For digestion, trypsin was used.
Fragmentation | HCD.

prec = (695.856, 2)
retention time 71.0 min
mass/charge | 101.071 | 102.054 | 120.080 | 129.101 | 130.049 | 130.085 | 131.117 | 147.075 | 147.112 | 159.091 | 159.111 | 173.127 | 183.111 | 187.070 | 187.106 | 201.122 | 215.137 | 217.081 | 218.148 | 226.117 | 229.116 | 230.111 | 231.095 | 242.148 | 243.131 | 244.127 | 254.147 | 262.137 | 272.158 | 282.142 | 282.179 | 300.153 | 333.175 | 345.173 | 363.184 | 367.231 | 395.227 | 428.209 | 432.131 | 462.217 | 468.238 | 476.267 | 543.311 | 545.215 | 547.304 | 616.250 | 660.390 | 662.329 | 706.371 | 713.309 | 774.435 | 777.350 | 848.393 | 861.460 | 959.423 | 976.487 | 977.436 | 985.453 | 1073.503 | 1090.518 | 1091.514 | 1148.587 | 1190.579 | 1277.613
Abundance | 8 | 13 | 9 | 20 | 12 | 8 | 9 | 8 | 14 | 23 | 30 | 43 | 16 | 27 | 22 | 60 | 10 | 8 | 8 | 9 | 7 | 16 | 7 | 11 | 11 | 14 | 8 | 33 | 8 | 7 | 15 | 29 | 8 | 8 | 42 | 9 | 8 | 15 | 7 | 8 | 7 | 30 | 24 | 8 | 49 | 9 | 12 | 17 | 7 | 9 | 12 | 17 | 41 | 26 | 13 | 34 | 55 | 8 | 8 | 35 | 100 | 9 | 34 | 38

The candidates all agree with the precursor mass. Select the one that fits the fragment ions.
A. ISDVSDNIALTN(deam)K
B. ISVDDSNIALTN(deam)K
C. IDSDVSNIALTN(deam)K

The answer is ISVDDSNIALTN(deam)K, option B.

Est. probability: 0.99
Identified fragments: 129.101 = y1-H2O | 130.085 = y1-NH3 | 147.112 = y1 | 159.111 = int. SV-CO | 173.127 = a2 | 183.111 = b2-H2O | 187.106 = int. SV | 201.122 = b2 | 215.137 = int. LT | 217.081 = int. TN(deam) | 244.127 = y2-H2O | 262.137 = y2 | 282.179 = b3-H2O | 345.173 = y3-H2O | 363.184 = y3 | 432.131 = int. DDSN | 476.267 = y4 | 547.304 = y5 | 660.390 = y6 | 713.309 = b7-H2O | 774.435 = y7 | 861.460 = y8 | 976.487 = y9 | 1073.503 = y10-H2O | 1091.514 = y10 | 1190.579 = y11 | 1277.613 = y12